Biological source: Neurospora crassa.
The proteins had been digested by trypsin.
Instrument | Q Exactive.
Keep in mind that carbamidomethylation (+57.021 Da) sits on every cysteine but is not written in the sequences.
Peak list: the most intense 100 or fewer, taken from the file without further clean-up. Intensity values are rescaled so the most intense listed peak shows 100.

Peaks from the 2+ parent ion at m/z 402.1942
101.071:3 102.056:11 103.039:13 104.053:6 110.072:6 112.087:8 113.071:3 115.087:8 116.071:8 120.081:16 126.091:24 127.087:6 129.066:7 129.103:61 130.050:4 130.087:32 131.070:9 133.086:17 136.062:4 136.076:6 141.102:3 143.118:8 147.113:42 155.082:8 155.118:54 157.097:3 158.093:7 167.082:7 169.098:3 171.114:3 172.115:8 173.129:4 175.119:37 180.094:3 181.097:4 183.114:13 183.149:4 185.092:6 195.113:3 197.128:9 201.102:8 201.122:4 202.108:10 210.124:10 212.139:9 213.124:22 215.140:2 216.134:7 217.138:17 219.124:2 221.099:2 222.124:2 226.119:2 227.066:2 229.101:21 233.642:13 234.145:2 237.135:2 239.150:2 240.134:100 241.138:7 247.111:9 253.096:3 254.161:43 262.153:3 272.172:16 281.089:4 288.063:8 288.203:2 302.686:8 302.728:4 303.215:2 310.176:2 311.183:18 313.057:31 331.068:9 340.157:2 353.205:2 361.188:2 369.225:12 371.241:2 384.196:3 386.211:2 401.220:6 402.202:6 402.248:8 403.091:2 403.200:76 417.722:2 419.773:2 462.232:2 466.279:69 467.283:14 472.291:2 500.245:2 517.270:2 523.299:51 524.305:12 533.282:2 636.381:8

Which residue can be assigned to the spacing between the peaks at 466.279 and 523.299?
With a residue mass of 57.021, glycine (G) matches the gap of 57.020.

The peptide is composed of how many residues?
Length: 7 residues.

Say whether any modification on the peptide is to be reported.
Yes, it has phosphorylation on S1.

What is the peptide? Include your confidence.
S[Phospho]LGPPPR (confident)

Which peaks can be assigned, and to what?
112.09 is Imm-R-NH3, 158.09 is y1-NH3, 175.12 is y1, 183.11 is b2-H3PO4, 233.64 is y4²⁺, 234.15 is y4²⁺ isotope, 240.13 is b3-H3PO4, 241.14 is b3-H3PO4 isotope, 253.10 is a2, 254.16 is y2-H2O, 262.15 is y5²⁺, 272.17 is y2, 281.09 is b2, 353.21 is precursor-H3PO4²⁺, 369.23 is y3, 466.28 is y4, 467.28 is y4 isotope, 523.30 is y5, 524.31 is y5 isotope, 636.38 is y6

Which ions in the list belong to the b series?
b2.

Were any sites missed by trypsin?
Zero missed sites.

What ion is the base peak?
Assignment for m/z 240.134: b3-H3PO4, i.e. the first 3 residues (SLG), charge 1+ after loss of phosphoric acid.